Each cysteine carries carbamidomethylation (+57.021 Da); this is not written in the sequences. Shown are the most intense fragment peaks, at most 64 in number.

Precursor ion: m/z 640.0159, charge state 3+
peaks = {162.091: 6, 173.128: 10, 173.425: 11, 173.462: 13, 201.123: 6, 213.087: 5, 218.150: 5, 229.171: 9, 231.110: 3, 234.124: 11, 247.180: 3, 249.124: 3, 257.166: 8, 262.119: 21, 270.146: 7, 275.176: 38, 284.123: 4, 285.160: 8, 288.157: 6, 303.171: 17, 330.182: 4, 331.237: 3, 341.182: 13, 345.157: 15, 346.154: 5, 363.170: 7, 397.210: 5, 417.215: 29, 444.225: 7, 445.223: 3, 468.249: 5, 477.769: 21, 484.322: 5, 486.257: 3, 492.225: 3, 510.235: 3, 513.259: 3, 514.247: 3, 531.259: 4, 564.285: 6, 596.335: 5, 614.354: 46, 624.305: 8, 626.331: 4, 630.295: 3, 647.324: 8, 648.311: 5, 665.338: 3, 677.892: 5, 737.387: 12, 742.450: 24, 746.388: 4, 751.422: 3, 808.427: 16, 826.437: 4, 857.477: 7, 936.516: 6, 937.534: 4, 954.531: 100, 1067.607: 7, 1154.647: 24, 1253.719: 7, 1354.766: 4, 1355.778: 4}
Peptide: (ac)-IFNFTVSIPDKPGELAK - 0.85
PTMs: acetylation on the N-terminus; Monoisotopic mass: 1917.0248 Da; Share of listed intensity explained: 76%; Precursor neutral mass: 1917.026 Da
Interpreted peaks: y2 218.150, y3 331.237, y6 614.354, y7 742.450, y8 857.477, y9 954.531, y9 2+ 477.769, y10 1067.607, y11 1154.647, y12 1253.719, y13 1354.766, y13 2+ 677.892, y14 2+ 751.422, b2 303.171, b3 417.215, b4 564.285, b5 665.338, y2-NH3 201.123, y9-H2O 936.516, b2-H2O 285.160, b5-H2O 647.324, b5-NH3 648.311, b6-H2O 746.388, a2 275.176, internal PD 213.087, internal FN-CO 234.124, internal FT 249.124, internal FN 262.119, internal TVS-H2O 270.146, internal TVS 288.157, internal PDK 341.182, internal NFT-H2O 345.157, internal NFT 363.170, internal PGEL 397.210, internal PGELA 468.249, internal FNFT 510.235, internal PDKPGE 624.305, y13 iso1 1355.778

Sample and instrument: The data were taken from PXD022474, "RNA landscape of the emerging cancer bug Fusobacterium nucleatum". Sample organism: Fusobacterium nucleatum subsp. nucleatum ATCC 23726. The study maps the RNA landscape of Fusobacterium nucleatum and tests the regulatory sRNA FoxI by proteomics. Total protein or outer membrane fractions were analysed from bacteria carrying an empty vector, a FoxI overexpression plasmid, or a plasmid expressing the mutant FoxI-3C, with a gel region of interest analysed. Experimental condition: strain: ATCC 23726. Digested with trypsin. MS2 spectra: HCD, acquired on Orbitrap Fusion.